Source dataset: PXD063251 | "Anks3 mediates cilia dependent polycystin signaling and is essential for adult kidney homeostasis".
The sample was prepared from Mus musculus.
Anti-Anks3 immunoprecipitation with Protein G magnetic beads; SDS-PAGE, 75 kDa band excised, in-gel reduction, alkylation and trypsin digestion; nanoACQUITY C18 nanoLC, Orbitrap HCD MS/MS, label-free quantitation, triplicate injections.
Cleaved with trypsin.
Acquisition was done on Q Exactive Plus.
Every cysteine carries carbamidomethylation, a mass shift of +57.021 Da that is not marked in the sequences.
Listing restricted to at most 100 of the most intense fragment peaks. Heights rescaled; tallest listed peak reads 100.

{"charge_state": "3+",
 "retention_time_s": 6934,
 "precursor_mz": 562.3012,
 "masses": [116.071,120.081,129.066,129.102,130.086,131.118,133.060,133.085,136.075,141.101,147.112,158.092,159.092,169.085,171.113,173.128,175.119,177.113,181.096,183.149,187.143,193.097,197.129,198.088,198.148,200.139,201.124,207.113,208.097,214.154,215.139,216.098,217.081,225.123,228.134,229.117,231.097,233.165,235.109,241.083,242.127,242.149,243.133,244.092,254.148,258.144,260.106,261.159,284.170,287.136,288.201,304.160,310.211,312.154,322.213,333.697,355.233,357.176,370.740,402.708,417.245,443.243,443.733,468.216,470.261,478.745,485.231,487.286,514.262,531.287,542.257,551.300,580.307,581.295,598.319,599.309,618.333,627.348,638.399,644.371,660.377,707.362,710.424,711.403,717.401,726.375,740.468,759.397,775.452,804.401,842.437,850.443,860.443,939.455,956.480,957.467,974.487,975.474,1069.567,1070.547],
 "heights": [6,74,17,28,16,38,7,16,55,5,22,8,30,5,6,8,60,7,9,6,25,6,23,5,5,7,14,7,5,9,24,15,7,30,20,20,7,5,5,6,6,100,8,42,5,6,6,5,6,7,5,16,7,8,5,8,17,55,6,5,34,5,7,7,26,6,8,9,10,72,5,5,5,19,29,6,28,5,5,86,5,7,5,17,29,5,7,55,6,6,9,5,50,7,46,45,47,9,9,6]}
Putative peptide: LQIDQINTDLNLER
Confidence: 99%
Calculated mass: 1683.8792 Da; Error: +1.5 ppm; Cleavages seen: 12 of 13; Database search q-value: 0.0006; Source protein: Myosin-9 (Myh9, Q8VDD5); Species: Mus musculus
Fragment ions: 175.119 y1; 304.160 y2; 417.245 y3; 531.287 y4; 644.371 y5; 759.397 y6; 860.443 y7; 974.487 y8; 242.149 b2; 355.233 b3; 470.261 b4; 598.319 b5; 711.403 b6; 158.092 y1-17; 287.136 y2-17; 514.262 y4-17; 627.348 y5-17; 842.437 y7-18; 956.480 y8-18; 957.467 y8-17; 478.745 y8-18^2+; 1069.567 y9-18; 1070.547 y9-17; 599.309 y10-18^2+; 225.123 b2-17; 580.307 b5-18; 581.295 b5-17; 214.154 a2; 198.088 NT-18 internal; 200.139 IN-28 internal; 201.124 ID-28 internal; 215.139 LE-28 internal; 216.098 NT internal; 217.081 TD internal; 228.134 IN internal; 229.117 ID internal; 243.133 LE internal; 244.092 DQ internal; 357.176 QID internal; 485.231 QIDQ internal